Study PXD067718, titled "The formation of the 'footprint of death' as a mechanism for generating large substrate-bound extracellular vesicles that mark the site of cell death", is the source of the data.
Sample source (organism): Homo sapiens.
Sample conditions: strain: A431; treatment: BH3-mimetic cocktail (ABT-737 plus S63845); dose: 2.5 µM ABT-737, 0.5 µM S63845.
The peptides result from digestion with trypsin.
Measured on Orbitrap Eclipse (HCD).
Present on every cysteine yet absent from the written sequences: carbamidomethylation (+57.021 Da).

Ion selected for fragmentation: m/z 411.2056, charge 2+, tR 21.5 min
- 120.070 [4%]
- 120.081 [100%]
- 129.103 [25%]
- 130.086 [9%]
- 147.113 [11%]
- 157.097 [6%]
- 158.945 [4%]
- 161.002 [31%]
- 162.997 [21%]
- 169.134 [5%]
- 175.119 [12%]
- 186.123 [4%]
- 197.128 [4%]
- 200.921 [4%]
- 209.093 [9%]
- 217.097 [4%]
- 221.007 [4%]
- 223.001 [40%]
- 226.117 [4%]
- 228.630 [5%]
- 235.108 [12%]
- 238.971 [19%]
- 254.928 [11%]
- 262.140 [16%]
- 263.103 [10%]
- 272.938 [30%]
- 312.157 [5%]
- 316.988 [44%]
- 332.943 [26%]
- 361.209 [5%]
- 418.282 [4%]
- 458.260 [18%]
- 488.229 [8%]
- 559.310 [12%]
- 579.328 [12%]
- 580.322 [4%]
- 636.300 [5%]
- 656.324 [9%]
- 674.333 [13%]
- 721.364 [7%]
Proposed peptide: FDTPVDK
Match probability: 99%
Calculated mass: 820.3967 Da
Precursor mass error: -0.0 ppm
Intensity explained: 43%
Bond coverage: 6 of 6
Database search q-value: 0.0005
From protein: Transcription initiation factor IIB (GTF2B, Q00403)
Organism: Homo sapiens
Precursor neutral mass: 820.397 Da
Residues whose order the peaks leave open: none
Annotation: 147.113 is y1 | 262.140 is y2 | 361.209 is y3 | 458.260 is y4 | 559.310 is y5 | 674.333 is y6 | 263.103 is b2 | 129.103 is y1-H2O | 130.086 is y1-NH3 | 656.324 is y6-H2O | 235.108 is a2 | 312.157 is internal PVD | 120.081 is imm(F)